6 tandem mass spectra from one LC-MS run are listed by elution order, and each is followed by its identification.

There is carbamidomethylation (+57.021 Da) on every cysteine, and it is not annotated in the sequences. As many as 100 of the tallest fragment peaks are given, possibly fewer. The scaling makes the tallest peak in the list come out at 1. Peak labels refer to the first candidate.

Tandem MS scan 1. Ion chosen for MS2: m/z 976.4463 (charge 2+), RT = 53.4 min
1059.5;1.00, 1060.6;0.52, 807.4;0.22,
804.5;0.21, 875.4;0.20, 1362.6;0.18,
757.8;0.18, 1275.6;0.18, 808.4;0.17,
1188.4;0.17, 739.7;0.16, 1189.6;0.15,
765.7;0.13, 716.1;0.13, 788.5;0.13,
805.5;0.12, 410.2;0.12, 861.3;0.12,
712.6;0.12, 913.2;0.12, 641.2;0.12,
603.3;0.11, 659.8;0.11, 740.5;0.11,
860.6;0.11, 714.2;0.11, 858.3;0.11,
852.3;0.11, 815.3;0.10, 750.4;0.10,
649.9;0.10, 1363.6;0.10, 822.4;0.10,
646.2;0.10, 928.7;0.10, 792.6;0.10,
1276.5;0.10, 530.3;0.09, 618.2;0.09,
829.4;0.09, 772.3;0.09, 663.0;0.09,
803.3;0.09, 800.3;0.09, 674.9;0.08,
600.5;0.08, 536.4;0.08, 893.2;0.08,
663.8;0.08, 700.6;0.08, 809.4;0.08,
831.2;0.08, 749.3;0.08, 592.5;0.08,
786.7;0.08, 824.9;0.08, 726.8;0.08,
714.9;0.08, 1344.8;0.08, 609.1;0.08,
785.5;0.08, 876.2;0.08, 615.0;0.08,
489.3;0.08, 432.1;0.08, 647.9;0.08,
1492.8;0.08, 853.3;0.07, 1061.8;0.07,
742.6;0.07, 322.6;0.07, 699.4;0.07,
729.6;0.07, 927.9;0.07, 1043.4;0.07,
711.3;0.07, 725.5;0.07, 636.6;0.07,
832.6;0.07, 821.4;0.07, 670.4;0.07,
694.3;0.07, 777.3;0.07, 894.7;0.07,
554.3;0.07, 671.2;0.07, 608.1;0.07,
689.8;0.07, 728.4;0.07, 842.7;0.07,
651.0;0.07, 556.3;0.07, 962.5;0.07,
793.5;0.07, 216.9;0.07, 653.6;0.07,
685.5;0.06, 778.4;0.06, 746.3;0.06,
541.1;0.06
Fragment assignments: [(489.3, "y4"), (618.2, "y5"), (804.5, "y7"), (875.4, "y8"), (962.5, "y9"), (1059.5, "y10"), (530.3, "y10^2"), (1188.4, "y11"), (1275.6, "y12"), (1362.6, "y13"), (893.2, "b10"), (699.4, "y6-H2O"), (805.5, "y7+i"), (1060.6, "y10+i"), (1189.6, "y11+i"), (1276.5, "y12+i"), (1363.6, "y13+i")]
Best match: ATGGSSESSEPSASVELNSR (almost certain, 99%)
PTMs: none

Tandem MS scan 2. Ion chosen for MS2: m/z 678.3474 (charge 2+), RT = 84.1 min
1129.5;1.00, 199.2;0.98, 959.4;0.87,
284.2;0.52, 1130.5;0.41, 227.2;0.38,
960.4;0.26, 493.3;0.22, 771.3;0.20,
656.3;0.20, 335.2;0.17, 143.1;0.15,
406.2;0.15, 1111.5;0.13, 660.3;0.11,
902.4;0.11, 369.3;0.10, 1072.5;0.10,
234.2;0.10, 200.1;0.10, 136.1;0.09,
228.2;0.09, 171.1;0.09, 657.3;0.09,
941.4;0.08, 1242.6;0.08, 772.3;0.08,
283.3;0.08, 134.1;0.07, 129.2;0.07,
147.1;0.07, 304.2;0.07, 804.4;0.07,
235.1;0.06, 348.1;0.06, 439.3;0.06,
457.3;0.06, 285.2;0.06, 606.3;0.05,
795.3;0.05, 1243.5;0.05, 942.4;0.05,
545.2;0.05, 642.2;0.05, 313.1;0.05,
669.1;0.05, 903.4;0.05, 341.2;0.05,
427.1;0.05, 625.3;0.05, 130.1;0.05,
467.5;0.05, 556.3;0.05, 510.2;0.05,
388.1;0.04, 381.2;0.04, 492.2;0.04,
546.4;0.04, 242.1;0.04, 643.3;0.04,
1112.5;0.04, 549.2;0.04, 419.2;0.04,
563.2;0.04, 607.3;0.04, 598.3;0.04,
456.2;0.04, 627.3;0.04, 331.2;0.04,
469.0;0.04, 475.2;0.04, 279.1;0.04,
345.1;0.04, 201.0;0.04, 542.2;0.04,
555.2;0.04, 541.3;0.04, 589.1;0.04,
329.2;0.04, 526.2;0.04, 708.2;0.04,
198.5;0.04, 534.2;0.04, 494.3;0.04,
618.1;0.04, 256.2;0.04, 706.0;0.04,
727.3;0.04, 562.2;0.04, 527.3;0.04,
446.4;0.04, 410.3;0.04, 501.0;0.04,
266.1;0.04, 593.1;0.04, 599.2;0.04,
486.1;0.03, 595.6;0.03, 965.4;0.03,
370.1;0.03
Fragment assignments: [(147.1, "y1"), (234.2, "y2"), (335.2, "y3"), (406.2, "y4"), (493.3, "y5"), (656.3, "y6"), (771.3, "y7"), (902.4, "y8"), (959.4, "y9"), (1072.5, "y10"), (1129.5, "y11"), (1242.6, "y12"), (227.2, "b2"), (284.2, "b3"), (129.2, "y1-H2O"), (941.4, "y9-H2O"), (1111.5, "y11-H2O"), (199.2, "a2"), (256.2, "a3"), (369.3, "a4"), (136.1, "Y immonium"), (494.3, "y5+i"), (657.3, "y6+i"), (772.3, "y7+i"), (903.4, "y8+i"), (960.4, "y9+i"), (1130.5, "y11+i"), (1243.5, "y12+i")]
Best match: IIGIGMDYSATSK (almost certain, 99%)
PTMs: none

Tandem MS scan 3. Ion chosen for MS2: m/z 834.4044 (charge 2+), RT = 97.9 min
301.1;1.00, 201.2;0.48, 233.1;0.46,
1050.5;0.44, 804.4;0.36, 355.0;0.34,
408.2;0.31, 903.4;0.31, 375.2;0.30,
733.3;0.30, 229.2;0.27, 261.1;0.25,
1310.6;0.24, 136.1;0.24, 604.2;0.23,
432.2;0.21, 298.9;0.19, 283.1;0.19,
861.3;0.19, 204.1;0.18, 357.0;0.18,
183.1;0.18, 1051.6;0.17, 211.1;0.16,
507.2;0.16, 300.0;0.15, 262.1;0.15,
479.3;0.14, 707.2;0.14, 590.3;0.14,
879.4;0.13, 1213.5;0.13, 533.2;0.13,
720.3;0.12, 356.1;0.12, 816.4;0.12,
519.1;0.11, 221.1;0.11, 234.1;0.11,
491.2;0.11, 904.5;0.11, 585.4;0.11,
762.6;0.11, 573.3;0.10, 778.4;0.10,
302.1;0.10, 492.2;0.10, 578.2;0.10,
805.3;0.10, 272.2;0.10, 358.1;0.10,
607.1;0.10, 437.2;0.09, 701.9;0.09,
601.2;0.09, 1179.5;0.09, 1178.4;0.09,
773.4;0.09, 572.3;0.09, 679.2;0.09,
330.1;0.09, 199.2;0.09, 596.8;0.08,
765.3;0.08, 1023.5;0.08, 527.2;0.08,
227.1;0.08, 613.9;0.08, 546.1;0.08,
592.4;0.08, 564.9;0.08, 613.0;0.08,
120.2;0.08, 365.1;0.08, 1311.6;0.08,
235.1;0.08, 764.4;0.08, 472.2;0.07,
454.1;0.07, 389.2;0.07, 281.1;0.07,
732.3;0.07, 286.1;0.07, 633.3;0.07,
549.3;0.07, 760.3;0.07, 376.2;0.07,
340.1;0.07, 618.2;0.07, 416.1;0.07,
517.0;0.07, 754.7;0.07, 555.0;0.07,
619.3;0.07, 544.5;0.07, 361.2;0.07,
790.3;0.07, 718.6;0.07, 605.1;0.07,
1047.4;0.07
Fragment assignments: [(204.1, "y2"), (301.1, "y3"), (432.2, "y4"), (533.2, "y5"), (604.2, "y6"), (733.3, "y7"), (804.4, "y8"), (903.4, "y9"), (1050.5, "y10"), (1213.5, "y11"), (1310.6, "y12"), (720.3, "y13^2"), (229.2, "b2"), (618.2, "b5"), (765.3, "b6"), (283.1, "y3-H2O"), (211.1, "b2-H2O"), (340.1, "b3-H2O"), (437.2, "b4-H2O"), (1047.4, "b9-NH3"), (201.2, "a2"), (330.1, "a3"), (590.3, "a5"), (136.1, "Y immonium"), (605.1, "y6+i"), (805.3, "y8+i"), (904.5, "y9+i"), (1051.6, "y10+i"), (1311.6, "y12+i")]
Best match: EVEPYFVAEATMPGK (almost certain, 99%)
PTMs: none

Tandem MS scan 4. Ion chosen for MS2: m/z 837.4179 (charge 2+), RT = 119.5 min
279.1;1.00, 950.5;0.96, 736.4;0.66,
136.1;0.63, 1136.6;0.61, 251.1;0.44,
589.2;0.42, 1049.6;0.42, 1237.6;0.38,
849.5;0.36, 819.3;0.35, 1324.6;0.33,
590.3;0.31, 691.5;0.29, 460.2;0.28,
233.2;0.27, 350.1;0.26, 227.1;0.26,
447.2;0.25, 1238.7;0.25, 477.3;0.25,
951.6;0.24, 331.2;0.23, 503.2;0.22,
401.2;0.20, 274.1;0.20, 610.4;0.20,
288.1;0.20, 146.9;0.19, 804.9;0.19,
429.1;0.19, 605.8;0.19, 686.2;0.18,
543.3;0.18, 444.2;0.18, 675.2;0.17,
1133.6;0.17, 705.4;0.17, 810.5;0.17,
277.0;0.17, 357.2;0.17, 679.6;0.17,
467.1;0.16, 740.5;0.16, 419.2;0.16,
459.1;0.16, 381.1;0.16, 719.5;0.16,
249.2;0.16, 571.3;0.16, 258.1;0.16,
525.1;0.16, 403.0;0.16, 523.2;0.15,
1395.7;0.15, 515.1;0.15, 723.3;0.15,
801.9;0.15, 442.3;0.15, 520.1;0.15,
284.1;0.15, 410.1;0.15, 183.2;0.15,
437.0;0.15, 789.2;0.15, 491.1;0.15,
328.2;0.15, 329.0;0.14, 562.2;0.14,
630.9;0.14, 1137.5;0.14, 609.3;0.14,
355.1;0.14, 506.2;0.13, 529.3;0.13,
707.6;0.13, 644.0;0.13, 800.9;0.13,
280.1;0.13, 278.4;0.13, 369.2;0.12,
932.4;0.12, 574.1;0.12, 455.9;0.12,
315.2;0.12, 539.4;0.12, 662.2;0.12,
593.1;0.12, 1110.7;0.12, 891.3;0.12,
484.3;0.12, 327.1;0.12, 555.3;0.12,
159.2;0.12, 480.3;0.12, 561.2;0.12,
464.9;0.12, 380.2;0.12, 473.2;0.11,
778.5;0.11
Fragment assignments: [(331.2, "y3"), (460.2, "y4"), (589.2, "y5"), (736.4, "y6"), (849.5, "y7"), (950.5, "y8"), (1049.6, "y9"), (1136.6, "y10"), (1237.6, "y11"), (1324.6, "y12"), (1395.7, "y13"), (279.1, "b2"), (350.1, "b3"), (437.0, "b4"), (442.3, "y4-H2O"), (571.3, "y5-H2O"), (419.2, "b4-H2O"), (520.1, "b5-H2O"), (251.1, "a2"), (951.6, "y8+i"), (1137.5, "y10+i"), (1238.7, "y11+i")]
Best match: YDASTSVTLFEEALK (almost certain, 99%)
PTMs: none

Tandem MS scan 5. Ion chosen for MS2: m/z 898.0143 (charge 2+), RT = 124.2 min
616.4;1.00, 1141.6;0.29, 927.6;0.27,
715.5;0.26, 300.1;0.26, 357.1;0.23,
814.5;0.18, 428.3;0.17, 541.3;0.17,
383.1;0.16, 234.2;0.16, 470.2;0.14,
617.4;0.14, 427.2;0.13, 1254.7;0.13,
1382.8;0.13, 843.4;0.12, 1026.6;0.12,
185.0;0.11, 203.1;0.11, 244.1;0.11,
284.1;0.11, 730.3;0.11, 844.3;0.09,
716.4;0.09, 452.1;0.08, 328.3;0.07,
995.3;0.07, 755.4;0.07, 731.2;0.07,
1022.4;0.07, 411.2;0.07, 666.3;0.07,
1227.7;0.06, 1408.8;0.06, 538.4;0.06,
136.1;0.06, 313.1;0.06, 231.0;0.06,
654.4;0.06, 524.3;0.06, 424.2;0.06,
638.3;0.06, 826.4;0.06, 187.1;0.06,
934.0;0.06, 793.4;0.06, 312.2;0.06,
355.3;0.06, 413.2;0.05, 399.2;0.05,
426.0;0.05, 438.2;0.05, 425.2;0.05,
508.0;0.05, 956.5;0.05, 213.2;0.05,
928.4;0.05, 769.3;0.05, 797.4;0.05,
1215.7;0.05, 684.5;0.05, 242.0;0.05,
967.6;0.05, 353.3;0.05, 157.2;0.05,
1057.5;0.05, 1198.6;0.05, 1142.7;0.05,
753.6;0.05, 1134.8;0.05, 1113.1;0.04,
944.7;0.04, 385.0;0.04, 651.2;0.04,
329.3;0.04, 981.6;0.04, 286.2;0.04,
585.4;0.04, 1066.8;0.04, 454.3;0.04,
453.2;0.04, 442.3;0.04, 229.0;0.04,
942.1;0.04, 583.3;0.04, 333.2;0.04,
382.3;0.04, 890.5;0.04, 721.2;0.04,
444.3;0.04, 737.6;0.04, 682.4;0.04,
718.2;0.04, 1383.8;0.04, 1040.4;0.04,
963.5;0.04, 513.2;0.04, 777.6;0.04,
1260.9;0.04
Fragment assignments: [(234.2, "y2"), (333.2, "y3"), (616.4, "y6"), (715.5, "y7"), (814.5, "y8"), (927.6, "y9"), (1026.6, "y10"), (1141.6, "y11"), (1254.7, "y12"), (1382.8, "y14"), (185.0, "b2"), (300.1, "b3"), (413.2, "b4"), (470.2, "b5"), (541.3, "b6"), (654.4, "b7"), (981.6, "b10"), (963.5, "b10-H2O"), (157.2, "a2"), (442.3, "a5"), (513.2, "a6"), (617.4, "y6+i"), (716.4, "y7+i"), (928.4, "y9+i"), (1142.7, "y11+i"), (1383.8, "y14+i")]
Best match: ALDLGALDVLVVPADVSK (almost certain, 99%)
PTMs: none

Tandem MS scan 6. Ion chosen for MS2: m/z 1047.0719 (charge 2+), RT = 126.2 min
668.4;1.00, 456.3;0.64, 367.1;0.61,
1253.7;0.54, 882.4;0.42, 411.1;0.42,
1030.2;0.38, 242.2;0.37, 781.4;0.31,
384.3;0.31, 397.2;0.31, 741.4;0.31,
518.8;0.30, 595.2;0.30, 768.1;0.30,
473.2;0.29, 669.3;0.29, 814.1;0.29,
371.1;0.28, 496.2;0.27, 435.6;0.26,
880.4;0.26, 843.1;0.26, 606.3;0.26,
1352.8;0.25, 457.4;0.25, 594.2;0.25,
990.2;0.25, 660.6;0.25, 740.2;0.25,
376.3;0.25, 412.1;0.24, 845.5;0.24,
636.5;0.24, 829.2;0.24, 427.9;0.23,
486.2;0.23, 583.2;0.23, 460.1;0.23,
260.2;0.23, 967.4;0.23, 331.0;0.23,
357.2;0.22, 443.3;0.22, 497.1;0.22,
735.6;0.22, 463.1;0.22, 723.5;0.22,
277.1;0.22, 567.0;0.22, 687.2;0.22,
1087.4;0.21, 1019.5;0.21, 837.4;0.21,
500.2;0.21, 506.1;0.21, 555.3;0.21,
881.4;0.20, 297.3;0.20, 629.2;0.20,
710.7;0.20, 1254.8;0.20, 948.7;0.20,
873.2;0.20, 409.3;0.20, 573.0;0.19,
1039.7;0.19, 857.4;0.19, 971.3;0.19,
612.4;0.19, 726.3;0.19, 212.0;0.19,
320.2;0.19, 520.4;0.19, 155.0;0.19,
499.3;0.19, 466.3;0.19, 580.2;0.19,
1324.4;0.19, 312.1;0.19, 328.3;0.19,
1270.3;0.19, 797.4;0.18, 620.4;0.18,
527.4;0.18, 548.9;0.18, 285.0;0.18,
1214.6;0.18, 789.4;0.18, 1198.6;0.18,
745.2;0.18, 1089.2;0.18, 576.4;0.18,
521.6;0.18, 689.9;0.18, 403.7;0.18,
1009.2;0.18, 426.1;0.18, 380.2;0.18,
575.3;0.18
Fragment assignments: [(260.2, "y2"), (456.3, "y4"), (668.4, "y6"), (781.4, "y7"), (880.4, "y8"), (1253.7, "y11"), (1352.8, "y12"), (990.2, "y18^2"), (212.0, "b3"), (594.2, "b7"), (741.4, "b8"), (971.3, "b10"), (242.2, "y2-H2O"), (463.1, "b6-H2O"), (576.4, "b7-H2O"), (457.4, "y4+i"), (669.3, "y6+i"), (1254.8, "y11+i")]
Best match: GGPPGDLFVMIEVLPDPVLK (almost certain, 99%)
PTMs: none

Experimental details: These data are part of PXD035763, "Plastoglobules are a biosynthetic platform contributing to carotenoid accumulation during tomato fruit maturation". Sample from Solanum lycopersicum. Recorded for this sample: strain: Micro-Tom; material: fruit plastoglobules. Protease for the digest: trypsin. Instrument of acquisition: Orbitrap Exploris 480. Fragment masses are of low resolution, good to about 0.5 m/z.